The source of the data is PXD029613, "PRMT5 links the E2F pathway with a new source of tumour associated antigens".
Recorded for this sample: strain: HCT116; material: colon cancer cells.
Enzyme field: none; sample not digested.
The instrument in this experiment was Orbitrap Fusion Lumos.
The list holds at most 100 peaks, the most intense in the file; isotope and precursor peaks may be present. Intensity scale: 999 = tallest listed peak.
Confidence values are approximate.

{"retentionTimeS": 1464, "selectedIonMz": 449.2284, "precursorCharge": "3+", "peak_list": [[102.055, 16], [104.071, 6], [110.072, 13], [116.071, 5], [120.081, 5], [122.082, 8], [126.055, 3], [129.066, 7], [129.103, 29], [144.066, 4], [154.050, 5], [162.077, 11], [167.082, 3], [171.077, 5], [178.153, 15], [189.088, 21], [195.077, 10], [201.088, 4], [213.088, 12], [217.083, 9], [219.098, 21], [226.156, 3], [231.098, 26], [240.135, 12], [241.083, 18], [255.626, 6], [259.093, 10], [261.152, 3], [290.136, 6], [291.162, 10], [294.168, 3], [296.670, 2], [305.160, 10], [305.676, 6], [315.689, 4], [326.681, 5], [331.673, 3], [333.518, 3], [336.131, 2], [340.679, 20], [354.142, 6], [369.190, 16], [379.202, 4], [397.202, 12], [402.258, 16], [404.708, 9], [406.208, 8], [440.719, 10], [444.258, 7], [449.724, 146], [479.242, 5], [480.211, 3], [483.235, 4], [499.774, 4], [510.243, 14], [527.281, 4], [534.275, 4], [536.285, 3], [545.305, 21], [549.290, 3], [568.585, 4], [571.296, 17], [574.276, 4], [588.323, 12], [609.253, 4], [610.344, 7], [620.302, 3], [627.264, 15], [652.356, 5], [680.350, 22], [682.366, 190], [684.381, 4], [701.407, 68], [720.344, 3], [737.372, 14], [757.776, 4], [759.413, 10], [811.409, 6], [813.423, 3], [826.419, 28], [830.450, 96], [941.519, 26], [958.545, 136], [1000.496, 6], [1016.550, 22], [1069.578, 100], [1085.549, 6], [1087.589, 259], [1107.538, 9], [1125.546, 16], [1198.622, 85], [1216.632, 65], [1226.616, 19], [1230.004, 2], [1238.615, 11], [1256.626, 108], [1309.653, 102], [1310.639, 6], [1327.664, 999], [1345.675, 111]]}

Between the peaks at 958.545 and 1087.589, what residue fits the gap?
Measured gap 129.044 versus residue mass 129.043: a match to glutamate (E).

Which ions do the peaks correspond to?
y9 at 1087.589, y8 at 958.545, precursor at 1345.675, b10 at 1256.626, y9-H2O at 1069.578, y7 at 830.450, y10-H2O at 1198.622, y6 at 701.407, y10 at 1216.632, y8-NH3 at 941.519, a2 at 231.098, b2-H2O at 241.083, y5-NH3 at 571.296, a1 at 102.055, y3 at 402.258, b5-H2O at 627.264, y5 at 588.323, b10-H2O at 1238.615, b2 at 259.093, y6-NH3 at 684.381, y7-NH3 at 813.423, b10-NH3++ at 620.302

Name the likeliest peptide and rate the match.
{"EEEKELGERRA": "99%"}

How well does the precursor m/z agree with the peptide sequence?
Referenced to the computed m/z of 449.2284, the error is 0.0 ppm.

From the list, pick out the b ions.
b2 and b10.

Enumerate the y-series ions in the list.
y3, y5, y6, y7, y8, y9 and y10.

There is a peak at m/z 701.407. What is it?
Ion y6 is the peak at m/z 701.407: the last 6 residues (LGERRA), charge 1+.